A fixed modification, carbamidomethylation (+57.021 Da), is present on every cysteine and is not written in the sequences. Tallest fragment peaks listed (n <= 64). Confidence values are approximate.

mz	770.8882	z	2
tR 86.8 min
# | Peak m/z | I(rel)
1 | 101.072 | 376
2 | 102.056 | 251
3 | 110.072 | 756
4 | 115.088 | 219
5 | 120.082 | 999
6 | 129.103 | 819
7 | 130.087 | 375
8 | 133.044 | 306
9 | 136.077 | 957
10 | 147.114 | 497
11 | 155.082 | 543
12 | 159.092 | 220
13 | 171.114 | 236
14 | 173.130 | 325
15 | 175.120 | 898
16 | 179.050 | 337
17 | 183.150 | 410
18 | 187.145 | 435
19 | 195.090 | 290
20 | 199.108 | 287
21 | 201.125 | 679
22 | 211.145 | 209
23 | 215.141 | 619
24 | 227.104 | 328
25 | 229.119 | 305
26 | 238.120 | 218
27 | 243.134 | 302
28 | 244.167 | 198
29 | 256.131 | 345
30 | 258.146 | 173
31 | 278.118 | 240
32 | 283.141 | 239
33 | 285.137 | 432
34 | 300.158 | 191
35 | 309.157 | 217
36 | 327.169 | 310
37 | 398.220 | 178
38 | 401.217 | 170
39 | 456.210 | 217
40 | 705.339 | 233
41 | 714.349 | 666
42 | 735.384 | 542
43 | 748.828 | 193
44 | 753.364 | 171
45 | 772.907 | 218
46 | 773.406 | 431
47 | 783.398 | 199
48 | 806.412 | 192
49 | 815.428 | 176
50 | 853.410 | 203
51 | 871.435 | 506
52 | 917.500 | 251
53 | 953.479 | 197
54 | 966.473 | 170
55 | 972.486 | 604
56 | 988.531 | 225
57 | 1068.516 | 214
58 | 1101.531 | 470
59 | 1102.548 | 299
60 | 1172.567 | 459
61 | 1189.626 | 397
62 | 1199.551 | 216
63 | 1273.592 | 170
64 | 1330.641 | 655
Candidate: IPGTAETGFSEIYR (0.99)
Modifications: none | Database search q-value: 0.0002 | Organism: Candida albicans | Order not shown by the fragments: G3-T4, G8-Y13
Peak annotations: [(175.120, "y1 +R"), (871.435, "y7"), (972.486, "y8 +T"), (1101.531, "y9 +E"), (1172.567, "y10 +A"), (1330.641, "y12 +GT"), (714.349, "y13 2+ +P"), (211.145, "b2 +IP"), (705.339, "y13-H2O 2+"), (183.150, "a2"), (238.120, "int(PGT-H2O)"), (256.131, "int(PGT)"), (327.169, "int(PGTA)"), (456.210, "int(PGTAE)"), (102.056, "Imm-E"), (120.082, "Imm-F"), (136.077, "Imm-Y")]

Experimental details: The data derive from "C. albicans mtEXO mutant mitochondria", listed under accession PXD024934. Origin (species): Candida albicans. The sample: material: isolated mitochondria; extract: FASP trypsin digest. Digestion was done with trypsin. Precursors were fragmented using HCD; instrument: LTQ Orbitrap Elite.